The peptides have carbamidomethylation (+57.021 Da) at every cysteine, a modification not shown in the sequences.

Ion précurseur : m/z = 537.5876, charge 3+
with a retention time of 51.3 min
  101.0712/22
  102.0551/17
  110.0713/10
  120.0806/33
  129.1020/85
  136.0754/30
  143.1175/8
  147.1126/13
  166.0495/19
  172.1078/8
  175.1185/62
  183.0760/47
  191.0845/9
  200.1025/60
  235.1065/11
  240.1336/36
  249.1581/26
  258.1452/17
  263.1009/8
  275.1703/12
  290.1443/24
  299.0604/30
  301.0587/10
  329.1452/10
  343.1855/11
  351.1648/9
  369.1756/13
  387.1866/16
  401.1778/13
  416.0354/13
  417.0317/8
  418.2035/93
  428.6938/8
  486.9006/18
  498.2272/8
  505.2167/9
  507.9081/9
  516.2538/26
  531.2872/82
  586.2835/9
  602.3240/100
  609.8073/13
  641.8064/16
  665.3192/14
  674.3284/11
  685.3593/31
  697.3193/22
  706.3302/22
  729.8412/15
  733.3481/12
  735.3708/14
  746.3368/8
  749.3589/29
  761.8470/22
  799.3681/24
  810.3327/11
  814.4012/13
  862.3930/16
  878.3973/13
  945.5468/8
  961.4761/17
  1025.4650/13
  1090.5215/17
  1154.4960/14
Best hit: AQEKEFEM[Oxidation]ALQDR - 99%
Elemental formula: C67H107N19O25S; Monoisotopic mass: 1609.7406 Da; Error: +0.2 ppm; Backbone bonds with an ion: 10 of 12; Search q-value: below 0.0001; Protein's organism: Marchantia polymorpha; Observed mass: 1609.741 Da; Order not shown by the fragments: A1-Q2, K4-E5
What each peak is: 101.0712 [imm(Q)] | 102.0551 [imm(E)] | 120.0806 [imm(F)] | 172.1078 [a(2)] | 175.1185 [y(1)] | 183.0760 [b(2)-NH3] | 200.1025 [b(2)] | 240.1336 [int(EK-H2O)] | 258.1452 [int(EK)] | 290.1443 [y(2)] | 329.1452 [b(3)] | 369.1756 [int(EKE-H2O)] | 387.1866 [int(EKE)] | 401.1778 [y(3)-NH3] | 418.2035 [y(3)] | 505.2167 [b(8)²⁺] | 516.2538 [prec-CH4SO³⁺] | 531.2872 [y(4)] | 586.2835 [b(5)] | 602.3240 [y(5)] | 609.8073 [y(10)-CH4SO²⁺] | 641.8064 [y(10)²⁺] | 674.3284 [y(11)-CH4SO²⁺] | 685.3593 [y(6)-CH4SO] | 697.3193 [y(11)-H2O²⁺] | 706.3302 [y(11)²⁺] | 733.3481 [b(6)] | 749.3589 [y(6)] | 761.8470 [y(12)-NH3²⁺] | 814.4012 [y(7)-CH4SO] | 862.3930 [b(7)] | 878.3973 [y(7)] | 961.4761 [y(8)-CH4SO] | 1025.4650 [y(8)]

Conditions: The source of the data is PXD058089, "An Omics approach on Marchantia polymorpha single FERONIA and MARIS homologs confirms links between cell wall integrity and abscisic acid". Species: Marchantia polymorpha. The digestion used trypsin. Run on Q Exactive Plus, fragmented with HCD.